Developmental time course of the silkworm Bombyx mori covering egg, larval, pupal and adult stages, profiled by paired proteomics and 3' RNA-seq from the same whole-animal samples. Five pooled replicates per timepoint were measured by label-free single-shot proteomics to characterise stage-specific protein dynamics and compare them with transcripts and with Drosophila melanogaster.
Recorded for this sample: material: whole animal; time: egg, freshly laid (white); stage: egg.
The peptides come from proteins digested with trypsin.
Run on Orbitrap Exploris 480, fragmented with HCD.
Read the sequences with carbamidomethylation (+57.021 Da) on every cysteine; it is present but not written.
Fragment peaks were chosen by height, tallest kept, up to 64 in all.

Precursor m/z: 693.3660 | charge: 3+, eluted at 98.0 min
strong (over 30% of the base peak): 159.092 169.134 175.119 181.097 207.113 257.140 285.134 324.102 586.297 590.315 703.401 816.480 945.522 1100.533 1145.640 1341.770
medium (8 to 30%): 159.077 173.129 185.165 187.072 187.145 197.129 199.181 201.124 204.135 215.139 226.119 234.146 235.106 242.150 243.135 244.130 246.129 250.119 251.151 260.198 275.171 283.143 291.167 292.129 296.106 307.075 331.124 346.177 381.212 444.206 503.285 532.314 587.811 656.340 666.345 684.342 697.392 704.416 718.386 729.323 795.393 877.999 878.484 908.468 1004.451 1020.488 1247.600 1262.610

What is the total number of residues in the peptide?
The peptide is 18 residues long.

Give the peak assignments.
y2 +IK	260.20
y4 +DQ	503.29
y5 +S	590.32
y6 +L	703.40
y7 +L	816.48
y8 +E	945.52
y10 +SI	1145.64
y12 +PV	1341.77
y16^2	878.00
b2 +YC	324.10
b9	1020.49
b11 +IE	1262.61
a2	296.11
SDQ internal	331.12
LSDQ internal	444.21

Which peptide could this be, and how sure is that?
YCLGDKPVSIELLSDQIK (confidence 0.99)

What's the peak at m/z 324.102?
The ion b2 gives the peak at m/z 324.102; it corresponds to the first 2 residues (YC), charge 1+.

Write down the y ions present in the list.
y2, y4, y5, y6, y7, y8, y10, y12 and y16.

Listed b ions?
b2, b9 and b11.

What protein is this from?
Double-strand break repair protein (MRE11, Q9GZJ8), residues 84 to 101.